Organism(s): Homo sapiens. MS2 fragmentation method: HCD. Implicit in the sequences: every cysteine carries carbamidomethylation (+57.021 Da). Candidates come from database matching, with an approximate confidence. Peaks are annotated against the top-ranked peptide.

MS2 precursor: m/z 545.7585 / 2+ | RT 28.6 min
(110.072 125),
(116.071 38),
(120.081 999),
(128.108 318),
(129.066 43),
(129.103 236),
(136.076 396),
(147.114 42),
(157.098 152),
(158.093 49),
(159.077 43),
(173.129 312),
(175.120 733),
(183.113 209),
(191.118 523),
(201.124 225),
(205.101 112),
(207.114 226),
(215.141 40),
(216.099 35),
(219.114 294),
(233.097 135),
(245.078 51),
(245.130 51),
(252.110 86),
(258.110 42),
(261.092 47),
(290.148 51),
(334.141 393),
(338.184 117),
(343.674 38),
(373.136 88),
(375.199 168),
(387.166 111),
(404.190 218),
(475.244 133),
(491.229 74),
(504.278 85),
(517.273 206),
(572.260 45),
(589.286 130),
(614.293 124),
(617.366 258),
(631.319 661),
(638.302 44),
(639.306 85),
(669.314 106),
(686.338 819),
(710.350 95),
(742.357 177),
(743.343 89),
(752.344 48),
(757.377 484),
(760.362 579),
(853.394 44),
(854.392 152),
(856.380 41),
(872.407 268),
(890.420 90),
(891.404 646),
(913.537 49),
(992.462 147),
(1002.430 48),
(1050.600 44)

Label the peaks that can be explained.
175.120 y1 +R
338.184 y2 +Y
475.244 y3 +H
589.286 y4 +N
686.338 y5 +P
343.674 y5(2+)
757.377 y6 +A
872.407 y7 +D
219.114 b2 +FA
334.141 b3 +D
158.093 y1-17
572.260 y4-17
669.314 y5-17
854.392 y7-18
387.166 b4-18
191.118 a2
252.110 internal-NH
258.110 internal-ADA
110.072 imm H
120.081 imm F
136.076 imm Y

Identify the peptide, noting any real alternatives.
FADAPNHYR 99%